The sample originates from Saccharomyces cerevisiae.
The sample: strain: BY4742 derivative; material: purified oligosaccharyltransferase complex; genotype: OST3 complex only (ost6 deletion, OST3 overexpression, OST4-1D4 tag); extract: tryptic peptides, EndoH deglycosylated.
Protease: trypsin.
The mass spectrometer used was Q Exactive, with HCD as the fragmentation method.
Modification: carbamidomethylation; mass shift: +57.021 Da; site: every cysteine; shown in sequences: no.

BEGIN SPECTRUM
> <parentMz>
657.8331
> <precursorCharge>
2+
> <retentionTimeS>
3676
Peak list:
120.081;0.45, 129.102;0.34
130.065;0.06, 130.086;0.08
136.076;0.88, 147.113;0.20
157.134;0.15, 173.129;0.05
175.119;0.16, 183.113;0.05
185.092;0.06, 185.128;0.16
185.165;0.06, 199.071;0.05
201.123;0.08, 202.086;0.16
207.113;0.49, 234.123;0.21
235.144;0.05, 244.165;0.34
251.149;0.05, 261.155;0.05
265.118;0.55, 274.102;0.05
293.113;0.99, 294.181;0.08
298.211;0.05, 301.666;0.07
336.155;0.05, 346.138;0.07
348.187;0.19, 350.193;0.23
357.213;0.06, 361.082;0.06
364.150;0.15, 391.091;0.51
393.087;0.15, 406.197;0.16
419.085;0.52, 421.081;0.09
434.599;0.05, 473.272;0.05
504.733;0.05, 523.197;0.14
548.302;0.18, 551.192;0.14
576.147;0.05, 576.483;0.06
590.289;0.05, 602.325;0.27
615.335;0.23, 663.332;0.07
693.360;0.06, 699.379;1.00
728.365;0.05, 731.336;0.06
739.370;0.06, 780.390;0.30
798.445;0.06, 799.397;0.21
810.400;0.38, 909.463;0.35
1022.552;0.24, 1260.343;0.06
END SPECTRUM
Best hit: YEIVFDTVSNK
Assignment confidence: 99%
Lower-ranked matches: none
Explained intensity: 43%; Protein match: Nucleoporin POM152 (POM152, P39685); Protein's organism: Saccharomyces cerevisiae; Observed mass: 1313.652 Da; Stretches of unproven order: Y1-E2, T7-V8
Ions assigned:
120.081 → imm F
129.102 → y1-18
130.086 → y1-17
136.076 → imm Y
147.113 → y1
261.155 → y2
265.118 → a2
293.113 → b2
346.138 → internal-FDT-18
348.187 → y3
364.150 → internal-FDT
406.197 → b3
548.302 → y5
663.332 → y6
810.400 → y7
909.463 → y8
1022.552 → y9